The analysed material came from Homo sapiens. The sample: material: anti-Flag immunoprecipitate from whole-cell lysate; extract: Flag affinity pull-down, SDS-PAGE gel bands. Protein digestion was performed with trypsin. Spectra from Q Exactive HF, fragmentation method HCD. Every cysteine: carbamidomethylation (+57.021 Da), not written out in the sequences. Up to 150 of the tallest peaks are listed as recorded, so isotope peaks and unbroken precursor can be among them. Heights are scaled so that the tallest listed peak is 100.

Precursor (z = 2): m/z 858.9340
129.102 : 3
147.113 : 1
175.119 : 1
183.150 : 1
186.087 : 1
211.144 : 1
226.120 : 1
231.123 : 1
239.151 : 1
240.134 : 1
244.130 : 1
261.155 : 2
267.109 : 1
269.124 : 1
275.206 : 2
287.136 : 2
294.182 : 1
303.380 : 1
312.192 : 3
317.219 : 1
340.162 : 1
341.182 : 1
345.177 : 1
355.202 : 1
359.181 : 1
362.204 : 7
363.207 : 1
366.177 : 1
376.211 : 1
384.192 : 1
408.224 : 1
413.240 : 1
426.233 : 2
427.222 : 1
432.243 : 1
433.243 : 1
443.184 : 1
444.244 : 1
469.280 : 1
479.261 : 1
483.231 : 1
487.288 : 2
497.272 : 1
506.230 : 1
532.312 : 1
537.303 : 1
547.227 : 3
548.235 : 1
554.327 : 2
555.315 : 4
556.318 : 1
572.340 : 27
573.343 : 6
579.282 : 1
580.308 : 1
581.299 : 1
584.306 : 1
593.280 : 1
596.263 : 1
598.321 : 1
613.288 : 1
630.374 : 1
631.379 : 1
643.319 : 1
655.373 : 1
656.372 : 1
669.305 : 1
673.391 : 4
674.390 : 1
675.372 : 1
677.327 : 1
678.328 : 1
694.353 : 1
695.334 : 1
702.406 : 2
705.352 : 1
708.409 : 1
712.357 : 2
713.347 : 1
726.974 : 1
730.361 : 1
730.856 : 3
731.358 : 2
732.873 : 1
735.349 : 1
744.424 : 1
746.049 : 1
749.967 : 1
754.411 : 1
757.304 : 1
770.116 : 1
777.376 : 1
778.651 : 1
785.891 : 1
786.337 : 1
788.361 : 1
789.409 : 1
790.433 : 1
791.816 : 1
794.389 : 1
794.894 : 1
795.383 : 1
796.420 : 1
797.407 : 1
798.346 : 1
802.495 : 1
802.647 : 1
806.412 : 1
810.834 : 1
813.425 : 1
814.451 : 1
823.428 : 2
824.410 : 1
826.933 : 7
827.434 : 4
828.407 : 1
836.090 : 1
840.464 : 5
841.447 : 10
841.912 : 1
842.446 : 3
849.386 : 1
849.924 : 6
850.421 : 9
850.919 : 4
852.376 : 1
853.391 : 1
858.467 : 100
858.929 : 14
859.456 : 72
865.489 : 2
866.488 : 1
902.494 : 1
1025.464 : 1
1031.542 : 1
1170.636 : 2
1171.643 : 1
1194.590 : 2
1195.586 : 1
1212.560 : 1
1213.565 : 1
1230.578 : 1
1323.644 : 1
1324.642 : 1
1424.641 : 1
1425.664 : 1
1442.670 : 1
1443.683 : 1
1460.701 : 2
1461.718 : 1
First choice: QKHEYELNSTPDKK (prob. 0.99)
Modified residues: none | Formula: C74H117N21O26 | Cleavages seen: 11 of 13 | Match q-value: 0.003 | Source protein: Protein TASOR (TASOR, Q9UK61) | Organism: Homo sapiens
Fragment ions:
y1-H2O: 129.102
y1: 147.113
b2-H2O: 239.151
b2-NH3: 240.134
y2: 275.206
PDK internal: 341.182
b3-H2O: 376.211
y4-H2O: 469.280
y4: 487.288
b4-NH3: 506.230
b5-NH3: 669.305
y6: 675.372
y12++: 730.856
y12++ iso1: 731.358
b13-NH3++: 777.376
y7: 789.409
y13++: 794.894
b6-NH3: 798.346
precursor-H2O++: 849.924
precursor-NH3++: 850.421
precursor-NH3++ iso1: 850.919
precursor++: 858.929
y8: 902.494
b8-NH3: 1025.464
y9: 1031.542
y10: 1194.590
y10 iso1: 1195.586
b10-H2O: 1212.560
b10-NH3: 1213.565
b10: 1230.578
y11: 1323.644
y11 iso1: 1324.642
b12-H2O: 1424.641
b12: 1442.670
b12 iso1: 1443.683
y12: 1460.701